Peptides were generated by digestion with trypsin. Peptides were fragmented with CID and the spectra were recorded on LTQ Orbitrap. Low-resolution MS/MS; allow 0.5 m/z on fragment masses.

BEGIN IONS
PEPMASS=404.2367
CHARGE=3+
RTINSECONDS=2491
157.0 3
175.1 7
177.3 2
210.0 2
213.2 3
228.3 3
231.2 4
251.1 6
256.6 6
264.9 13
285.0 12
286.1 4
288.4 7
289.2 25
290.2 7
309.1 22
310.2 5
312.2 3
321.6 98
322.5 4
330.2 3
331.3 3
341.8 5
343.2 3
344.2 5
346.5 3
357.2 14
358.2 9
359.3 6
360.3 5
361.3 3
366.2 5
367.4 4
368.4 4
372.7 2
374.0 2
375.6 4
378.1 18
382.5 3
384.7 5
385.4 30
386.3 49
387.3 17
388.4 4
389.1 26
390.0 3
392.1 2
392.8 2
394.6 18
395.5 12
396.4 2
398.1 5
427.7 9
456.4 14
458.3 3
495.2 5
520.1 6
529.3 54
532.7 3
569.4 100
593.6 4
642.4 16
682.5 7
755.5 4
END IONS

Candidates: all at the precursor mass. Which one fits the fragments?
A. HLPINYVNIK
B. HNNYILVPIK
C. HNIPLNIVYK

B - HNNYILVPIK. Per candidate, the matched b and y ions number 7 for A, 16 for B and 5 for C.

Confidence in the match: very high, 99%
Marked peaks: 569.4: y5, 321.6: b5^2+, 529.3: b4, 378.1: b6^2+, 642.4: b5, 456.4: y4, 357.2: y3, 285.0: y5^2+, 427.7: b7^2+, 682.5: y6, 366.2: b3, 755.5: b6